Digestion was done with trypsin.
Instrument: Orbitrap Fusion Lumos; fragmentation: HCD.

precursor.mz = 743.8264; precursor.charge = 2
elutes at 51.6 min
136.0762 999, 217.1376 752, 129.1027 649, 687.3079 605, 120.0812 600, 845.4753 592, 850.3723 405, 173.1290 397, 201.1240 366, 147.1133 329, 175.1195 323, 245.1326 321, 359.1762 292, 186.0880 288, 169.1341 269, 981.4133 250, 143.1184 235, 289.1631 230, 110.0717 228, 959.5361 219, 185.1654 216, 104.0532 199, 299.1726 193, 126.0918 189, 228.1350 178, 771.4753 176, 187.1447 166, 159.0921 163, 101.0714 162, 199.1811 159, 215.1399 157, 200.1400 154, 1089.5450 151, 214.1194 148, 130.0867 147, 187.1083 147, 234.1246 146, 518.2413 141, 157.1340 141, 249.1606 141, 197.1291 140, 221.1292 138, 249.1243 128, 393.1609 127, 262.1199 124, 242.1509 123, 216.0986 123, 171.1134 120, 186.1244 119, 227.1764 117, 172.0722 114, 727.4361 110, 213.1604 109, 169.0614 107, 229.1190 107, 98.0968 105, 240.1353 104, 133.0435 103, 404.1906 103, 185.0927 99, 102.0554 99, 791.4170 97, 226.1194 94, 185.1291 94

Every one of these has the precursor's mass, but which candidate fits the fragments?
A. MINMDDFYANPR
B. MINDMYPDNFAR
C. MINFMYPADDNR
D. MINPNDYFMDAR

Answer: C, MINFMYPADDNR. Matched b and y ions per candidate: 3 for A, 3 for B, 8 for C and 3 for D.

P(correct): 99%
Peak labels: 175.1195 -> y1+, 289.1631 -> y2+, 404.1906 -> y3+, 687.3079 -> y6+, 850.3723 -> y7+, 981.4133 -> y8+, 245.1326 -> b2+, 359.1762 -> b3+, 217.1376 -> a2+, 393.1609 -> internal NFM, 104.0532 -> imm M, 120.0812 -> imm F, 136.0762 -> imm Y